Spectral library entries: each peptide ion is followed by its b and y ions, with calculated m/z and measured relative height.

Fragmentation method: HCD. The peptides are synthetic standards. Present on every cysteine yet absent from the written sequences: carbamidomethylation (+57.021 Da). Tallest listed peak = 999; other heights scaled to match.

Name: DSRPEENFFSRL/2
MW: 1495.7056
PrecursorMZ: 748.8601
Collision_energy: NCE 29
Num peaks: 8
359.167 100 b3
569.780 40 y9^2
683.313 60 b11^2
691.347 999 y11^2
714.305 20 b6
783.415 40 y6
912.457 20 y7
1138.553 100 y9

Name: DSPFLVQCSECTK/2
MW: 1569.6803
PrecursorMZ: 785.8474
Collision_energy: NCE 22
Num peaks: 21
147.113 20 y1
203.066 10 b2
248.160 20 y2
300.119 20 b3
408.191 30 y3
447.187 100 b4
537.234 30 y4
560.271 190 b5
624.266 50 y5
659.340 180 b6
684.818 999 y11^2
728.334 40 y12^2
784.296 140 y6
787.398 30 b7
912.355 370 y7
947.429 20 b8
1011.423 320 y8
1124.507 130 y9
1271.576 40 y10
1368.629 20 y11
1424.582 10 b12

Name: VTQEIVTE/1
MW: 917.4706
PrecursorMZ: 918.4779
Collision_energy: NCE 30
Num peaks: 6
201.123 80 b2
249.108 70 y2
329.182 150 b3
458.225 999 b4
571.309 500 b5
670.377 80 b6

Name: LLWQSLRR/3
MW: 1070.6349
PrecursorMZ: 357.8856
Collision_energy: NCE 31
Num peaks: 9
175.119 330 y1
227.175 40 b2
266.172 20 y4^2
330.201 100 y5^2
331.220 10 y2
423.241 999 y6^2
479.783 609 y7^2
531.336 70 y4
659.395 50 y5

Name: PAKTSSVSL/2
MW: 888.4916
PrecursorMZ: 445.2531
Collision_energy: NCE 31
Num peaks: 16
132.102 539 y1
169.097 100 b2
219.134 999 y2
286.656 20 b6^2
297.192 190 b3
336.190 40 b7^2
379.706 100 b8^2
398.240 70 b4
485.272 130 b5
492.266 10 y5
572.304 170 b6
593.314 10 y6
671.372 280 b7
721.409 90 y7
758.404 90 b8
792.446 120 y8

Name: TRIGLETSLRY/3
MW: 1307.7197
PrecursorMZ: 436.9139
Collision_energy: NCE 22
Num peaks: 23
182.081 70 y1
214.634 30 b4^2
258.156 80 b2
269.653 100 y4^2
271.176 60 b5^2
320.177 270 y5^2
335.698 200 b6^2
338.182 160 y2
371.240 50 b3
384.698 20 y6^2
386.222 130 b7^2
428.262 490 b4
429.738 20 b8^2
451.266 430 y3
538.298 889 y4
541.346 839 b5
564.330 80 b10^2
604.343 20 y10^2
639.346 999 y5
670.388 589 b6
768.389 130 y6
771.436 60 b7
858.468 10 b8

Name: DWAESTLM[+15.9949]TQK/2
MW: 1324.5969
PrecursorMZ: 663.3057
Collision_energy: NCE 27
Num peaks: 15
147.113 60 y1
275.171 30 y2
302.114 999 b2
373.151 360 b3
376.219 140 y3
502.193 120 b4
512.753 20 y9^2
523.254 150 y4
589.225 20 b5
605.792 20 y10^2
636.339 140 y5
737.386 210 y6
824.418 609 y7
953.461 529 y8
1024.498 849 y9

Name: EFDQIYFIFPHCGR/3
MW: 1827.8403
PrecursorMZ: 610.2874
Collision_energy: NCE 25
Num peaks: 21
265.119 80 y4^2
277.118 50 b2
313.645 120 y5^2
387.179 290 y6^2
392.171 40 y3
443.721 140 y7^2
517.255 410 y8^2
520.204 40 b4
529.230 30 y4
598.787 999 y9^2
626.283 460 y5
633.288 40 b5
655.329 380 y10^2
719.358 70 y11^2
773.351 250 y6
776.872 230 y12^2
886.435 120 y7
943.420 30 b7
1033.504 60 y8
1056.504 10 b8
1196.567 30 y9

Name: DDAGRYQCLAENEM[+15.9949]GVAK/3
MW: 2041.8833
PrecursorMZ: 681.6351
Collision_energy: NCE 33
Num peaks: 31
147.113 230 y1
218.150 470 y2
231.061 849 b2
302.098 150 b3
317.218 80 y3
359.120 20 b4
374.240 370 y4
403.675 210 b7^2
447.205 20 y8^2
482.724 30 y9^2
483.690 609 b8^2
515.221 220 b5
521.275 290 y5
540.232 120 b9^2
575.751 20 b10^2
650.318 300 y6
678.284 170 b6
683.310 120 y12^2
761.815 20 b13^2
764.361 659 y7
806.343 919 b7
871.403 130 y15^2
893.403 839 y8
906.922 240 y16^2
964.440 999 y9
966.373 959 b8
1077.525 90 y10
1079.458 330 b9
1150.495 230 b10
1237.555 30 y11
1279.537 110 b11